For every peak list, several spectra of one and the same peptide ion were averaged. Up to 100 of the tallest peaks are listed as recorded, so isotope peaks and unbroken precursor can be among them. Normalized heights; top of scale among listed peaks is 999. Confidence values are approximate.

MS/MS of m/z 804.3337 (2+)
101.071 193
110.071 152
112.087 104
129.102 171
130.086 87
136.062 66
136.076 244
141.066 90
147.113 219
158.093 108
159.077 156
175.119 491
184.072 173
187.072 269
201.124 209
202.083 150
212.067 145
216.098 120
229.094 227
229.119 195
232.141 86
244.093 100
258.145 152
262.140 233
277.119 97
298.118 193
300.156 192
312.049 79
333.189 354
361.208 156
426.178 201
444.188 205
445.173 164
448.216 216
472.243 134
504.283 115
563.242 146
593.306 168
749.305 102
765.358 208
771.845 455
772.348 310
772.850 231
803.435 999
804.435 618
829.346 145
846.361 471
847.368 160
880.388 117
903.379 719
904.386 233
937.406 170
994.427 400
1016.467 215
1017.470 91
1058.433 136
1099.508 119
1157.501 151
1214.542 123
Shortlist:
#1 NNTDM[Oxidation]LGPGEDDTGR	0.99
PTMs: oxidation on M5
Monoisotopic mass: 1606.6529 Da
Share of listed intensity explained: 34%
Bond coverage: 11 of 14
Species: Escherichia coli
Fragment assignments:
| m/z | ion |
|---|---|
| 112.087 | immonium R-NH3 |
| 158.093 | y(1)-NH3 |
| 175.119 | y(1) |
| 212.067 | b(2)-NH3 |
| 229.094 | b(2) |
| 232.141 | y(2) |
| 333.189 | y(3) |
| 445.173 | b(4) |
| 448.216 | y(4) |
| 563.242 | y(5) |
| 749.305 | y(7) |
| 846.361 | y(8) |
| 847.368 | y(8) iso1 |
| 903.379 | y(9) |
| 904.386 | y(9) iso1 |
| 1016.467 | y(10) |
| 1017.470 | y(10) iso1 |
| 1099.508 | y(11)-CH4SO |
| 1214.542 | y(12)-CH4SO |

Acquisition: This one is from Escherichia coli. Dissociation method: HCD.